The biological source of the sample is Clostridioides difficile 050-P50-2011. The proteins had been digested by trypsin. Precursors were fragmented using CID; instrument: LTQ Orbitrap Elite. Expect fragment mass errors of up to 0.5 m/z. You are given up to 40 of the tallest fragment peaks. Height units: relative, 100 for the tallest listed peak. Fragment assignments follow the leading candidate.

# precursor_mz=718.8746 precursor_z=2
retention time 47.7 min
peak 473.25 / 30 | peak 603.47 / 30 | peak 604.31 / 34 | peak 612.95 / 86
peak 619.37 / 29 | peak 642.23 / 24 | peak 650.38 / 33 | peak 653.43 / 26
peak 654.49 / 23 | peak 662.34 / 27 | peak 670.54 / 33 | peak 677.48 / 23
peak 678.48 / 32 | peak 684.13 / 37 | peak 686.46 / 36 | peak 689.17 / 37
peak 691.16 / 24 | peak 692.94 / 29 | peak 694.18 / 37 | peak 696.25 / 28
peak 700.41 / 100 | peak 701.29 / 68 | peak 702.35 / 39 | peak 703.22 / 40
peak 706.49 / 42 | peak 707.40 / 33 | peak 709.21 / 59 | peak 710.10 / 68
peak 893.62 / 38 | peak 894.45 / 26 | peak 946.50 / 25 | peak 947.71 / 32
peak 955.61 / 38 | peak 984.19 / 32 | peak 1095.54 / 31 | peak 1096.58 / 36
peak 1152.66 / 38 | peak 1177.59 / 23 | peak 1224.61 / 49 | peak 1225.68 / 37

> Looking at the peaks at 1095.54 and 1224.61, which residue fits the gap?
A residue mass of 129.04, that of glutamate (E), matches the observed gap of 129.07.

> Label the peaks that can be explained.
893.62 (y7); 1095.54 (y9 +SD); 1224.61 (y10 +E); 612.95 (y10++); 662.34 (y11++ +V); 1177.59 (b10); 653.43 (y11-H2O++); 710.10 (precursor-H2O++); 894.45 (y7 iso1); 1225.68 (y10 iso1)

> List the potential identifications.
LVESDYGYHIIK
How sure: 0.99